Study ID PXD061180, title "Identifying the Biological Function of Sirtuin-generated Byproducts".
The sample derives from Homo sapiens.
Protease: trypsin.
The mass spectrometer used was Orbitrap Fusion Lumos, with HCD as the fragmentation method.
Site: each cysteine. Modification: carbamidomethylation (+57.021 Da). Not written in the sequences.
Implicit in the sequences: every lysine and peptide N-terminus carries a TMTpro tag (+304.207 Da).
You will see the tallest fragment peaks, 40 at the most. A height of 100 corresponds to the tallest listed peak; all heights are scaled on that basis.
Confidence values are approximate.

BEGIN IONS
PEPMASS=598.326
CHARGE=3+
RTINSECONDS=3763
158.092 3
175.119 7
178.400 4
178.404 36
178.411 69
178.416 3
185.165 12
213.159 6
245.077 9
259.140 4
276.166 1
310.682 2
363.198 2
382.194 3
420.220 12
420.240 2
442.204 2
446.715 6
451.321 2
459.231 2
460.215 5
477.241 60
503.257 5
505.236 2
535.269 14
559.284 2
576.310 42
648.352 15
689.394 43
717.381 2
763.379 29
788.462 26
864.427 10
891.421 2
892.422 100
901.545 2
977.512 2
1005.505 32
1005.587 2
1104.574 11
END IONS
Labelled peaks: 175.119: y1+; 276.166: y2+; 363.198: y3+; 420.220: y4+; 477.241: y5+; 576.310: y6+; 689.394: y7+; 788.462: y8+; 901.545: y9+; 420.240: b1+; 535.269: b2+; 648.352: b3+; 763.379: b4+; 892.422: b5+; 1005.505: b6+; 1104.574: b7+; 158.092: y1-NH3+; 259.140: y2-NH3+; 459.231: y5-H2O+; 460.215: y5-NH3+; 559.284: y6-NH3+; 864.427: a5+; 977.512: a6+; 185.165: IV-CO internal; 213.159: IV internal; 245.077: DE internal
Possible identities:
1. S(fo)DIDEIVLVGGSTR [0.90]
PTMs: formylation on S1
Calculated monoisotopic mass: 1791.9539 Da
Share of listed intensity explained: 77%
Bond coverage: 13 of 13
Taxon: Homo sapiens
Neutral mass: 1791.956 Da